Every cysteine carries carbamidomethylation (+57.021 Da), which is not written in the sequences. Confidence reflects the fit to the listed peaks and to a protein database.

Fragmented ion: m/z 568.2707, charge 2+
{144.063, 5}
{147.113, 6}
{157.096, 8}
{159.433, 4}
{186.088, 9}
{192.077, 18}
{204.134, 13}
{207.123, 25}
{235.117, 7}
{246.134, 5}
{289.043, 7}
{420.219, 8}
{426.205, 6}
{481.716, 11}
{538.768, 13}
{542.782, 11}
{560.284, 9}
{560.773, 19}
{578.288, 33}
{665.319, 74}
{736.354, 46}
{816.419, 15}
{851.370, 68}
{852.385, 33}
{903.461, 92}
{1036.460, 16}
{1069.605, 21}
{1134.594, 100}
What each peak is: 420.219: y4 | 578.288: y6 | 665.319: y7 | 736.354: y8 | 1036.460: y11 | 157.096: b2 | 560.284: y6-18 | 481.716: y10-17^2 | 186.088: int. GQ
Shortlist:
* VGQDASSAGSTR - 99%
PTMs: none | Elemental formula: C43H74N16O20 | Calculated mass: 1134.5265 Da | Mass error: +0.3 ppm | Bonds covered: 6 of 11 | Protein: Ephrin-B2 (EFNB2, P52799) | Organism: Homo sapiens | Stretches of unproven order: Q3-D4, S7-A8, G9-R12

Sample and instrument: Sample from Homo sapiens. Observational proteomic study comparing podocyte proteins in laser-microdissected glomeruli from kidney biopsies of adults with minimal change disease and primary focal segmental glomerulosclerosis against membranous nephropathy (proteinuric control) and time-zero kidney transplant biopsies (nonproteinuric control). Each case was processed and analysed separately by label-free LC-MS/MS. Sample conditions: material: kidney glomeruli (laser-microdissected, FFPE biopsy); clinical group: primary focal segmental glomerulosclerosis. Proteolysis: trypsin. Instrument = Q Exactive.